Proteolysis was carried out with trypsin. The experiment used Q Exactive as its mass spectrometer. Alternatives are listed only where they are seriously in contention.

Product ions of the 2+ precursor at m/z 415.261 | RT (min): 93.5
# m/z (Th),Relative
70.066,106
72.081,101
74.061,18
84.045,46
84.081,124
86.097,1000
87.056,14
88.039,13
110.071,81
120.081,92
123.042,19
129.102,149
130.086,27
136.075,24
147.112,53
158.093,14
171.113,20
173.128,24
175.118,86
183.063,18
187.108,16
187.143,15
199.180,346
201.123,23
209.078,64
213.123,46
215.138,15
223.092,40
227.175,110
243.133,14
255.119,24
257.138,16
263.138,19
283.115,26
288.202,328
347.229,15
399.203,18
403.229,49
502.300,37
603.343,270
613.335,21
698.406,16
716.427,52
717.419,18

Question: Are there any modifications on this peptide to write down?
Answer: No modifications to list.

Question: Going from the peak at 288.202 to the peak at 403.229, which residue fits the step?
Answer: They sit 115.027 apart, and that matches aspartate (D) (residue mass 115.027).

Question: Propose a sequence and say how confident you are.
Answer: LLTVDLR - 99%

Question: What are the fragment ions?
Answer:
* 86.097 = imm L/I
* 199.180 = a2
* 288.202 = y2
* 603.343 = y5
* 227.175 = b2
* 72.081 = imm V
* 175.118 = y1
* 716.427 = y6
* 403.229 = y3
* 502.300 = y4
* 173.128 = TV-CO internal
* 201.123 = TV internal
* 74.061 = imm T
* 187.143 = LT-CO internal
* 215.138 = LT internal
* 158.093 = y1-NH3
* 88.039 = imm D

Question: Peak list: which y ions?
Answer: y1, y2, y3, y4, y5 and y6.

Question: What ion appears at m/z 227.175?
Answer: m/z 227.175 corresponds to b2, i.e. the first 2 residues (LL), charge 1+.